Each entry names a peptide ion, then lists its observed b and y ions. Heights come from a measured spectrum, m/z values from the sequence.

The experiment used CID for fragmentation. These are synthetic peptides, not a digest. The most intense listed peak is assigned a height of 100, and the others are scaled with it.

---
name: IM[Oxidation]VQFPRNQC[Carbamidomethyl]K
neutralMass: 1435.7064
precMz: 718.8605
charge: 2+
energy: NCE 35
peak_mz: [802.399,588.801,949.467,662.318,1176.594,635.322,1077.526,475.237,645.808,360.195,549.245,488.254,705.346,261.127,539.267,1290.608,307.143,1130.578,1002.519,565.792,888.476,732.375,435.202,353.177]
abundance: [100,82,62,49,37,34,30,27,17,16,15,14,14,13,12,12,11,11,10,8,7,6,6,2]
ann: ["y6","y9^2","y7","y10^2","y9","b5","y8","y7^2","b10^2","b3","y4","b4","y5","b2","y8^2","b10","y2","b9","b8","b9^2","b7","b6","y3","y5^2"]

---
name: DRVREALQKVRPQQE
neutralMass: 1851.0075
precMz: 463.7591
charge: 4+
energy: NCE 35
peak_mz: [451.269,399.235,399.563,526.306,563.322,548.815,484.767,420.738,148.060,501.230,657.331,364.196,756.400,494.611,442.577,442.751,483.620,328.677,329.169,276.119,598.349,598.841,579.667,264.156,366.212,663.362,371.204,741.413,404.178,272.135,506.780,375.884,676.399,884.495,656.347,788.955,243.133,727.385,280.828,840.469,186.106,219.454,295.503,852.984,1196.675]
abundance: [100,71,71,57,40,27,24,24,9,9,7,5,5,4,4,4,4,3,3,3,3,3,2,2,2,1,1,1,1,1,1,1,1,1,1,1,1,1,1,1,1,1,1,1,1]
ann: ["b11^3","b10^3","y10^3","b13^3","y9^2","b9^2","b8^2","b7^2","y1","y4","y5","b6^2","y6","y12^3","y11^3","y7^2","b12^3","b5^2","y5^2","y2","b10^2","y10^2","y14^3","b4^2","b9^3","y11^2","b3","y12^2","y3","b2","y8^2","y9^3","b11^2","y7","b5","b13^2","b6^3","b6","b7^3","b7","b3^2","b5^3","y7^3","b14^2","y10"]

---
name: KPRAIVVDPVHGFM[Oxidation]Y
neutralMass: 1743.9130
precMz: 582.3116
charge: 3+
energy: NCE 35
peak_mz: [782.427,440.274,866.387,382.761,708.909,433.697,981.413,808.916,665.446,333.227,879.541,606.864,764.514,491.210,182.081,538.335,540.745,329.117,670.265,1080.482,533.206,635.375,488.801,682.339,760.390,283.692,769.334,476.185,453.293,1075.662,226.155,385.171,1212.721,227.150,1179.550,976.594,335.636,1363.672]
abundance: [100,49,37,25,23,19,17,14,13,12,10,9,8,7,6,6,6,5,4,4,3,3,2,1,1,1,1,1,1,1,1,1,1,1,1,1,1,1]
ann: ["b14^2","b8^2","y7","b7^2","b13^2","y7^2","y8","y14^2","b6","b6^2","b8","b11^2","b7","y8^2","y1","b10^2","y9^2","y2","y5","y9","y4","b12^2","b9^2","y12^2","y13^2","b5^2","y6","y3","b4","b10","b2","y6^2","b11","b4^2","y10","b9","y5^2","y12"]

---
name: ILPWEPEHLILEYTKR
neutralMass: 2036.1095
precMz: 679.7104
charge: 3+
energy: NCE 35
peak_mz: [905.978,764.412,699.891,857.452,671.382,227.175,651.364,567.325,284.166,558.298,639.350,614.840,962.520,809.452,510.307,586.843,696.367,922.536,501.756,1115.588,518.313,324.228,865.445,405.229,404.262,1002.504,817.435,1035.620,736.403,1398.774,1228.672,1172.679,303.214,1301.721]
abundance: [100,6,6,6,4,3,2,1,1,1,1,1,1,1,1,1,1,1,1,1,1,1,1,1,1,1,1,1,1,1,1,1,1,1]
ann: ["y14^2","y12^2","y11^2","y13^2","b11^2","b2","y10^2","y4","y4^2","b9^2","b5","b10^2","y15^2","y6","b4","y9^2","y5","y7","b8^2","b9","y8^2","b3","b7","y6^2","y3","b8","b13^2","y8","b6","y11","b10","y9","y2","y10"]

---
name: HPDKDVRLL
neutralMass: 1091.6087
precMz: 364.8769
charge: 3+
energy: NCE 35
peak_mz: [478.241,478.282,500.355,401.287,297.138,615.382,481.264,235.119,350.146,372.242,429.756,346.672,308.195,424.722,132.102,245.186,743.477,239.624,250.681,593.268,858.504,118.063,692.336,201.147,848.437]
abundance: [100,100,21,16,15,12,9,9,8,7,5,5,4,3,3,2,2,1,1,1,1,1,1,1,1]
ann: ["b4","y8^2","y4","y3","b5^2","y5","b8^2","b2","b3","y6^2","y7^2","b6^2","y5^2","b7^2","y1","y2","y6","b4^2","y4^2","b5","y7","b2^2","b6","y3^2","b7"]

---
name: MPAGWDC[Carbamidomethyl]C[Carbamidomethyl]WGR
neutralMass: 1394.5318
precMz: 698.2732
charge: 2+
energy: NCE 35
peak_mz: [632.753,853.308,1096.409,738.281,1167.446,658.265,1039.387,300.138,584.227,543.238,1264.499,578.250,418.220,232.140,1164.406,357.159,520.197,1221.427,978.327,229.101,818.296,548.708,427.158,369.644]
abundance: [100,39,33,29,22,16,16,12,9,8,7,6,6,5,4,4,3,3,2,2,2,1,1,1]
ann: ["y10^2","y6","y8","y5","y9","b6","y7","b3","y9^2","b5","y10","y4","y3","y2","b9","b4","y7^2","b10","b8","b2","b7","y8^2","y6^2","y5^2"]

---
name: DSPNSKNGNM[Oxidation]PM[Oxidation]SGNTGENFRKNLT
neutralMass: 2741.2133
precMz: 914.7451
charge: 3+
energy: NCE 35
peak_mz: [841.402,1057.473,1165.037,1000.452,892.500,782.312,719.358,1061.432,832.836,1121.521,1222.058,861.346,778.457,1078.564,1158.484,675.842,792.875,1270.584,590.309,743.332,1179.612,725.290,446.754,800.353,631.389,1198.521,1134.474,1350.676,647.331,539.786,629.289,501.194,1305.520,1437.708,971.941,1293.655,1255.543,1021.543,414.162,653.264,511.275,475.287,696.780,1449.573,1563.616,531.219,1314.100,1056.423,389.732,315.148,1664.664,316.198,1392.552,372.170,1681.796,347.193,1312.085,925.868,300.119,1850.728]
abundance: [100,39,20,18,18,13,13,13,13,12,11,11,11,10,9,8,8,8,7,7,7,6,6,6,5,5,5,5,4,4,3,3,3,3,3,3,3,2,2,2,2,2,1,1,1,1,1,1,1,1,1,1,1,1,1,1,1,1,1,1]
ann: ["y15^2","y19^2","y21^2","y18^2","y7","b15^2","y13^2","b10","b16^2","y20^2","y22^2","b17^2","y6","y9","b11","y12^2","y14^2","y23^2","y10^2","b7","y10","b14^2","y7^2","b8","y5","b22^2","b21^2","y12","y11^2","y9^2","b6","b5","b12","y13","y17^2","y11","b23^2","y8","b4","b12^2","y8^2","y4","b13^2","b14","b15","b10^2","y24^2","b20^2","y6^2","b6^2","b16","y5^2","b13","b7^2","y15","y3","b24^2","b18^2","b3","b18"]